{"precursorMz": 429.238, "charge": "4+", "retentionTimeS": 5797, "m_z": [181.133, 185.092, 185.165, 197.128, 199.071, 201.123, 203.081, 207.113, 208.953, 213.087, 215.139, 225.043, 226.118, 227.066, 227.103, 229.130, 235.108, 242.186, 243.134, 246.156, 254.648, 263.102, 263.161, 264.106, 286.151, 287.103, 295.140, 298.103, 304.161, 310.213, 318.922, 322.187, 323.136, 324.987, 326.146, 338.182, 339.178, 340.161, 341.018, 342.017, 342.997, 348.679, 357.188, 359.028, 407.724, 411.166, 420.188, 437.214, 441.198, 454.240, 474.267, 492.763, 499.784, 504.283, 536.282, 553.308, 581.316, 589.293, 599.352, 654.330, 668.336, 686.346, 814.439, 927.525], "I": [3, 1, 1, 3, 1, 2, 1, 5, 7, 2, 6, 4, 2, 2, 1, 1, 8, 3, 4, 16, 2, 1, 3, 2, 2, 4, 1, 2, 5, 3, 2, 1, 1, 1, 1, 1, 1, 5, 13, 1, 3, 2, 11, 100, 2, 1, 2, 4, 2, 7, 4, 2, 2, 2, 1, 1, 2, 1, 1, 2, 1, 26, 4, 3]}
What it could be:
1. KNNPVYALKPDLDAR, high
PTMs: none
Elemental formula: C76H124N22O23
Share of listed intensity explained: 31%
Bonds covered: 10 of 14
Taxon: Chlorobaculum tepidum
What each peak is: [(226.118, "b2-NH3"), (229.130, "y2-NH3"), (246.156, "y2"), (326.146, "int NNP"), (339.178, "b3-H2O"), (340.161, "b3-NH3"), (357.188, "b3"), (407.724, "y7++"), (437.214, "b4-NH3"), (441.198, "int PDLD"), (454.240, "b4"), (474.267, "y4"), (499.784, "y9++"), (536.282, "b5-NH3"), (553.308, "b5"), (581.316, "y10++"), (589.293, "y5"), (668.336, "y6-H2O"), (686.346, "y6"), (814.439, "y7"), (927.525, "y8")]

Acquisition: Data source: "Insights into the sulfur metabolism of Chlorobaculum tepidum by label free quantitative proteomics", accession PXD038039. The sample was sourced from Chlorobaculum tepidum TLS. enzyme=trypsin. Which fragmentation method? HCD.